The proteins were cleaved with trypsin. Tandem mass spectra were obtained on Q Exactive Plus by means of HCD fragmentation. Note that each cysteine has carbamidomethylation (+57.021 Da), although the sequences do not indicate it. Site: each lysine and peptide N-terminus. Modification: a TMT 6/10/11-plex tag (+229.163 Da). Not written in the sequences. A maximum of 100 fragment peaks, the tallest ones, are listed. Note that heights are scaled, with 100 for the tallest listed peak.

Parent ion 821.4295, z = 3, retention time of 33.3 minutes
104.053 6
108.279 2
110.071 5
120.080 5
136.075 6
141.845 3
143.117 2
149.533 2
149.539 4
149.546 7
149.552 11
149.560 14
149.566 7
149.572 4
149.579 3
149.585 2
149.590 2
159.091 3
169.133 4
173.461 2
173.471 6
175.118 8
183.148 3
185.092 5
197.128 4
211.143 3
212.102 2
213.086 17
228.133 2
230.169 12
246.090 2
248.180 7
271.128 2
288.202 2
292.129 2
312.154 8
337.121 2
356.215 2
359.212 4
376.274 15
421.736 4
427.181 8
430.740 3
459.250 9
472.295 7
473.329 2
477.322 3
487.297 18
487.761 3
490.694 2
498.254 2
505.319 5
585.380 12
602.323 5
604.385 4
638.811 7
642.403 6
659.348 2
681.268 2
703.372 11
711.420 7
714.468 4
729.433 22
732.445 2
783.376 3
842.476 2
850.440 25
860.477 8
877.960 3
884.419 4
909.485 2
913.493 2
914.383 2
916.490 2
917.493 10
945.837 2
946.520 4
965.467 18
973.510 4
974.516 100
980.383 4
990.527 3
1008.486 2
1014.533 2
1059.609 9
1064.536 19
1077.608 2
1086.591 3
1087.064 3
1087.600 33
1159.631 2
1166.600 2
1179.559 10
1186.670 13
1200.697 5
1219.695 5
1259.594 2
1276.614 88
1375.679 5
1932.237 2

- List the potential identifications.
  ELIGSMGGIVPDVDFTDAQLR, secure

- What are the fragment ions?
  175.118,y1 +R
288.202,y2 +L
487.297,y4 +AQ
602.323,y5 +D
703.372,y6 +T
850.440,y7 +F
965.467,y8 +D
1064.536,y9 +V
1179.559,y10 +D
1276.614,y11 +P
638.811,y11²⁺
1375.679,y12 +V
359.212,b1 +E
472.295,b2 +L
585.380,b3 +I
642.403,b4 +G
729.433,b5 +S
860.477,b6 +M
917.493,b7 +G
974.516,b8 +G
1087.600,b9 +I
1186.670,b10 +V
1259.594,y11-NH3
711.420,b5-H2O
946.520,a8
1059.609,a9
169.133,int VP-CO
185.092,int PD-CO
197.128,int VP
213.086,int PD
228.133,int GGI
246.090,int MGG
312.154,int VPD
427.181,int PDVD
104.053,M immonium
120.080,F immonium
230.169,cleaved tag

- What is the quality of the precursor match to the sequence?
  The theoretical m/z is 821.4315, which gives an error of -2.4 ppm.